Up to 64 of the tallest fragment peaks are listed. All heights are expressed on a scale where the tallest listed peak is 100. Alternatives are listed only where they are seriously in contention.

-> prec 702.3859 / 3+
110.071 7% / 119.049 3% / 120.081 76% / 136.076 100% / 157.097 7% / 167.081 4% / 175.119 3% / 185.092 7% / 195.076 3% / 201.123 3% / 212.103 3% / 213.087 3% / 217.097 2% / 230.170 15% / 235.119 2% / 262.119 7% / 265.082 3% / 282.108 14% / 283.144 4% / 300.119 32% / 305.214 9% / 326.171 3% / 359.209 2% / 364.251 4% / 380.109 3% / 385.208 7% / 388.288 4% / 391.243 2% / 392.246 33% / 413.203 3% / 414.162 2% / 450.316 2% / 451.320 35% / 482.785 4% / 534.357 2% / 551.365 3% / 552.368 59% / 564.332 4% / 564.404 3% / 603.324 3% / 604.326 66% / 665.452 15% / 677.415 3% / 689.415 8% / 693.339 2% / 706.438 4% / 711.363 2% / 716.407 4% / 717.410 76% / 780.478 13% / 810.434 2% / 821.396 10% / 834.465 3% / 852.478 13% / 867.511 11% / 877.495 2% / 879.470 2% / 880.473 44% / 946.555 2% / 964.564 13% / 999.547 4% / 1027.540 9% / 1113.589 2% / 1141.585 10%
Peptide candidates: {"[+304.2071]-SPDLYFNPSDITK[+304.2071]": "99%"}
Chemical formula: C84[13C]14H151N17[15N]4O29
Theoretical neutral mass: 2104.1338 Da
Precursor error: +1.0 ppm
Share of listed intensity explained: 86%
From protein: Isoform 6 of Titin (TTN, Q8WZ42-6)
Species: Homo sapiens
Measured neutral mass: 2104.136 Da
Fragment ions:
F immonium	120.081
Y immonium	136.076
internal-PS-CO	157.097
internal-PS-H2O	167.081
internal-PS	185.092
internal-NP	212.103
internal-PD	213.087
internal-FN	262.119
internal-PSD-H2O	282.108
internal-PSD	300.119
whole tag	305.214
internal-PDL	326.171
a1+	364.251
b1+	392.246
internal-PSDI	413.203
internal-NPSD	414.162
y1+	451.320
y6++	482.785
y2-H2O+	534.357
y2+	552.368
b3+	604.326
y3+	665.452
a4+	689.415
b4+	717.410
y4+	780.478
a5+	852.478
y5+	867.511
b5+	880.473
y6-H2O+	946.555
y6+	964.564
a6+	999.547
b6+	1027.540
a7+	1113.589
b7+	1141.585

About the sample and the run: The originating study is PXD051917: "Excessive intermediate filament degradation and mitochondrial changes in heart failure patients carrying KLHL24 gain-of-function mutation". The biological material was derived from Homo sapiens. Peptides were produced with trypsin as the protease. Instrument: Orbitrap Exploris 480 (fragmentation by HCD).